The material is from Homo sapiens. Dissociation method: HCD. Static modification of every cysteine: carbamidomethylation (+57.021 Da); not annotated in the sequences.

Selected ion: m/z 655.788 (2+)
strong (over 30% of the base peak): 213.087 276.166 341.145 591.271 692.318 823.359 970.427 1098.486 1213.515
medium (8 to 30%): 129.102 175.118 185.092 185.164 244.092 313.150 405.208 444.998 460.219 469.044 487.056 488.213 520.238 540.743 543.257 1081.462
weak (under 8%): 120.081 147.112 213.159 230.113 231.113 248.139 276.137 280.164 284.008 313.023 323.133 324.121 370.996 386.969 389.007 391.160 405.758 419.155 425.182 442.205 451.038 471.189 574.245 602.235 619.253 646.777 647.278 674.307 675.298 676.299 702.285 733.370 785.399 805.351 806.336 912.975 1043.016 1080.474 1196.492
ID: PDQFMTADETR
ID confidence: very strong
PTMs: none; Monoisotopic mass: 1309.5609 Da; Bonds covered: 10 of 10; Organism: Homo sapiens; Observed mass: 1309.561 Da
Fragment annotation: y_7 823.36, y_6 692.32, b_3 341.15, y_8 970.43, b_2 213.09, y_10 1213.52, y_5 591.27, y_2 276.17, y_9 1098.49, y_3 405.21, a_2 185.09, y_9-NH3 1081.46, a_4 460.22, b_4 488.21, y_9-H2O²⁺ 540.74, y_4 520.24, int. DQ 244.09, a_3 313.15, y_1 175.12, p-NH3²⁺ 647.28, b_5 619.25, b_4-NH3 471.19, int. DQF 391.16, y_10-NH3 1196.49, p-H2O²⁺ 646.78, y_6-H2O 674.31, y_7-H2O 805.35, b_3-H2O 323.13, y_9-H2O 1080.47, y_5-NH3 574.25, int. MTAD 419.16, b_6-H2O 702.29, b_3-NH3 324.12, y_6-NH3 675.30, y_7-NH3 806.34, Imm-F 120.08